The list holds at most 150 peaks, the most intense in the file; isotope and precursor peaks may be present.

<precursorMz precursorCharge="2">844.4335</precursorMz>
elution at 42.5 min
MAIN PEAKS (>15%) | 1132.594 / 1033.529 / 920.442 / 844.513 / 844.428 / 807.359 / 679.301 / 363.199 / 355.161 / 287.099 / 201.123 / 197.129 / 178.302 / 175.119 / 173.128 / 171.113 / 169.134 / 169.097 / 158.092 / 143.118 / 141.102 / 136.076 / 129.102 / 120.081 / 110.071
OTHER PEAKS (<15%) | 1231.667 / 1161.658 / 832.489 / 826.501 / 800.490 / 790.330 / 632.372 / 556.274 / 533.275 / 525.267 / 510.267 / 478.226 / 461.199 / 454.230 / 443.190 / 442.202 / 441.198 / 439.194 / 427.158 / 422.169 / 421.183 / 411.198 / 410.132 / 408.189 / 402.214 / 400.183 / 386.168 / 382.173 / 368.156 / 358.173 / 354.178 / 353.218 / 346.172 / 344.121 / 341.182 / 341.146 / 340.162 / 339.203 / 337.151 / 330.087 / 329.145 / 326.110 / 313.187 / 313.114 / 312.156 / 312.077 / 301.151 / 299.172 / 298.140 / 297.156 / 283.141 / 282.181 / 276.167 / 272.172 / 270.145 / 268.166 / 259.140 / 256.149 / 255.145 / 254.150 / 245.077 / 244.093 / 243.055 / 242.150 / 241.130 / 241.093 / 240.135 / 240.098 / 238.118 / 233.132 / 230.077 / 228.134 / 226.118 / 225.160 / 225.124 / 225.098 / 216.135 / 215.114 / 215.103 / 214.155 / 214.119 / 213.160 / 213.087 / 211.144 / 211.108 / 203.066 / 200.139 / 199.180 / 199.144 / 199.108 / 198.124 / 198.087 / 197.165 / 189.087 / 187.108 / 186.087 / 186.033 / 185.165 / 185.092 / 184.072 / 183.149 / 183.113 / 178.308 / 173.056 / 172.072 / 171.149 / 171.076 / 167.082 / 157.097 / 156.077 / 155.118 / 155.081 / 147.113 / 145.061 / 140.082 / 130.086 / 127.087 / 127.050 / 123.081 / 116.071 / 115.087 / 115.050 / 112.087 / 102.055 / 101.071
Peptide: GLGGGDVVLLQGGSDSTR (prob. 0.95)
Modifications: none
Chemical formula: C69H118N22O27
Theoretical neutral mass: 1686.8537 Da
Mass error: -0.7 ppm
Explained intensity: 28%
Source protein: Xaa-Pro dipeptidase (O3P69_010800, A0AAW0TG08)
Location: 49-66
Protein's organism: Scylla paramamosain
Order not shown by the fragments: G1-L2, G4-D6, G12-S14
Assignments:
175.119	y1
363.199	y3
287.099	int. GGGD
143.118	a2
1033.529	y10
158.092	y1-NH3
679.301	y7
920.442	y9
171.113	b2
1132.594	y11
807.359	y8
228.134	b3
172.072	int. GGG
112.087	Imm-R-NH3
790.330	y8-NH3
259.140	y2-NH3
439.194	b6-H2O
230.077	int. GGD
276.167	y2
101.071	Imm-Q
346.172	y3-NH3
1231.667	y12
200.139	a3
556.274	b7
478.226	y4
299.172	int. LQG
329.145	int. GGDV
461.199	y4-NH3

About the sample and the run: Organism: Scylla paramamosain. Enzyme used for proteolysis: trypsin. The mass spectrometer used was Orbitrap Fusion Lumos, with HCD as the fragmentation method.